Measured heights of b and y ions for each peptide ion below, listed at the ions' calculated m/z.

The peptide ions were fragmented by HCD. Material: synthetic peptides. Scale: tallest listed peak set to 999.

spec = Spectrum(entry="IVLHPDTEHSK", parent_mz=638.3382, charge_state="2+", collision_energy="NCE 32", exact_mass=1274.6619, Mz=[147.113, 213.160, 234.145, 326.244, 371.204, 407.190, 463.303, 475.720, 500.246, 521.769, 532.262, 565.285, 581.796, 601.294, 675.382, 716.321, 813.374, 905.473, 950.433, 1042.532, 1063.517], rel=[30, 270, 130, 40, 110, 40, 190, 290, 20, 50, 100, 40, 70, 120, 20, 60, 999, 70, 150, 40, 100], annotation=["y1", "b2", "y2", "b3", "y3", "y7++", "b4", "y8++", "y4", "b9++", "y9++", "b10++", "y10++", "y5", "b6", "y6", "y7", "b8", "y8", "b9", "y9"])

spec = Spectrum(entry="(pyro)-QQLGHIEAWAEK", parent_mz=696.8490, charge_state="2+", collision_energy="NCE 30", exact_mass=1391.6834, Mz=[147.113, 240.098, 276.155, 347.193, 353.182, 395.198, 410.203, 492.251, 520.762, 523.756, 533.272, 547.262, 559.275, 577.304, 604.309, 660.346, 733.352, 789.389, 846.436, 860.426, 983.495, 1040.516, 1046.505, 1117.542, 1153.600, 1246.585], rel=[649, 260, 509, 599, 170, 10, 50, 589, 470, 40, 250, 999, 20, 340, 330, 420, 579, 380, 569, 549, 140, 180, 250, 290, 40, 210], annotation=["y1", "b2", "y2", "y3", "b3", "b7++", "b4", "y8++", "y9++", "b9++", "y4", "b5", "b10++", "y10++", "y5", "b6", "y6", "b7", "y7", "b8", "y8", "y9", "b9", "b10", "y10", "b11"])

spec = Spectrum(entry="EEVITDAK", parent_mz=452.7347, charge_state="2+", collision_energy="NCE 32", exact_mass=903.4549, Mz=[147.113, 218.150, 259.092, 274.158, 323.692, 333.177, 358.161, 434.225, 547.309, 646.377, 775.420], rel=[180, 739, 260, 40, 30, 260, 40, 999, 769, 400, 40], annotation=["y1", "y2", "b2", "y5++", "y6++", "y3", "b3", "y4", "y5", "y6", "y7"])

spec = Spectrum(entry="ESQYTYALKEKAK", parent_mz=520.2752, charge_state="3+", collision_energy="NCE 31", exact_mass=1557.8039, Mz=[147.113, 217.082, 218.150, 302.195, 345.140, 346.245, 358.737, 394.255, 475.287, 475.787, 526.311, 603.382, 607.843, 609.251, 671.872, 787.504, 950.567, 1051.615], rel=[160, 150, 80, 30, 20, 50, 40, 140, 90, 390, 899, 120, 999, 20, 210, 130, 70, 50], annotation=["y1", "b2", "y2", "y5++", "b3", "y3", "y6++", "y7++", "y4", "y8++", "y9++", "y5", "y10++", "b5", "y11++", "y7", "y8", "y9"])

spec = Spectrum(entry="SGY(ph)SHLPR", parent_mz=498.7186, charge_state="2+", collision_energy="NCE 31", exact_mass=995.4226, Mz=[145.061, 175.119, 261.661, 272.172, 305.177, 385.256, 388.090, 426.692, 455.203, 475.122, 522.315, 609.347, 612.181, 725.265, 822.318, 852.376, 909.398], rel=[80, 110, 60, 999, 70, 430, 240, 270, 480, 70, 290, 410, 280, 280, 20, 150, 60], annotation=["b2", "y1", "y4++", "y2", "y5++", "y3", "b3", "y6++", "y7++", "b4", "y4", "y5", "b5", "b6", "b7", "y6", "y7"])

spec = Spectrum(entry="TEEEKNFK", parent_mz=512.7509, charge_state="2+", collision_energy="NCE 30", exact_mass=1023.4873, Mz=[147.113, 231.098, 294.181, 360.140, 397.706, 408.224, 462.227, 489.183, 536.319, 617.278, 665.362, 731.321, 794.404, 878.389, 923.447], rel=[220, 729, 100, 100, 130, 170, 240, 40, 210, 10, 300, 60, 999, 70, 140], annotation=["y1", "b2", "y2", "b3", "y6++", "y3", "y7++", "b4", "y4", "b5", "y5", "b6", "y6", "b7", "y7"])

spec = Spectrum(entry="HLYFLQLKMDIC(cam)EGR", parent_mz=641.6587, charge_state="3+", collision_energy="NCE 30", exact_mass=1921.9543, Mz=[175.119, 232.140, 251.150, 337.687, 414.214, 504.734, 521.214, 561.282, 625.305, 634.298, 645.339, 674.366, 681.847, 749.325, 755.381, 802.425, 836.913, 880.365, 893.455, 915.509, 1008.460, 1121.544, 1249.603], rel=[166, 119, 714, 24, 143, 143, 190, 285, 143, 357, 95, 238, 190, 428, 166, 380, 619, 999, 380, 238, 404, 214, 48], annotation=["y1", "y2", "b2", "b5++", "b3", "y8++", "y4", "b4", "y10++", "y5", "b10++", "b5", "y11++", "y6", "y12++", "b6", "y13++", "y7", "y14++", "b7", "y8", "y9", "y10"])

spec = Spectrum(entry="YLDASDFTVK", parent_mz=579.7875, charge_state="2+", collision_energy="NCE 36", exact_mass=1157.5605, Mz=[147.113, 246.181, 277.155, 347.229, 392.182, 463.219, 494.297, 609.324, 696.356, 767.393, 882.420, 995.504], rel=[200, 240, 240, 330, 160, 20, 340, 110, 240, 340, 999, 210], annotation=["y1", "y2", "b2", "y3", "b3", "b4", "y4", "y5", "y6", "y7", "y8", "y9"])

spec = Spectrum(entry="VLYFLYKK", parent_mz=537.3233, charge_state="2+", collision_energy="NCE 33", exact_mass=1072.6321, Mz=[147.113, 213.160, 275.208, 431.247, 438.271, 487.789, 523.292, 551.355, 698.424, 861.487, 974.571], rel=[809, 440, 280, 150, 190, 70, 70, 220, 400, 999, 240], annotation=["y1", "b2", "y2", "y6++", "y3", "y7++", "b4", "y4", "y5", "y6", "y7"])

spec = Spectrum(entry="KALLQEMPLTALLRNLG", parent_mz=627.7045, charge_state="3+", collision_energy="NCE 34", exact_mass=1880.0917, Mz=[189.123, 200.139, 277.687, 313.223, 342.208, 343.221, 407.728, 426.307, 456.255, 459.267, 512.797, 534.332, 554.366, 563.320, 572.352, 598.839, 683.409, 685.436, 756.473, 789.974, 814.449, 841.487, 846.995, 857.520, 911.502, 970.604, 1024.586, 1067.657, 1125.634, 1196.671, 1198.698], rel=[40, 60, 40, 60, 90, 40, 60, 140, 110, 300, 10, 60, 100, 70, 779, 30, 659, 719, 669, 60, 999, 10, 220, 849, 20, 130, 190, 240, 30, 70, 10], annotation=["y2", "b2", "b5++", "b3", "b6++", "y6++", "b7++", "b4", "b8++", "y4", "b9++", "y10++", "b5", "b10++", "y5", "b11++", "b6", "y6", "y7", "b14++", "b7", "y15++", "b15++", "y8", "b8", "y9", "b9", "y10", "b10", "b11", "y11"])

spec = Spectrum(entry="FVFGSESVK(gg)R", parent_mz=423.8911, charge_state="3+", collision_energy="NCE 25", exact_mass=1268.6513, Mz=[175.119, 247.144, 258.666, 302.182, 366.704, 394.213, 410.220, 417.257, 438.730, 512.265, 516.325, 561.799, 603.357, 732.400, 819.432, 876.453], rel=[130, 460, 40, 40, 60, 60, 170, 350, 210, 999, 200, 70, 569, 220, 320, 430], annotation=["y1", "b2", "y3++", "y4++", "y5++", "b3", "y6++", "y2", "y7++", "y8++", "y3", "y9++", "y4", "y5", "y6", "y7"])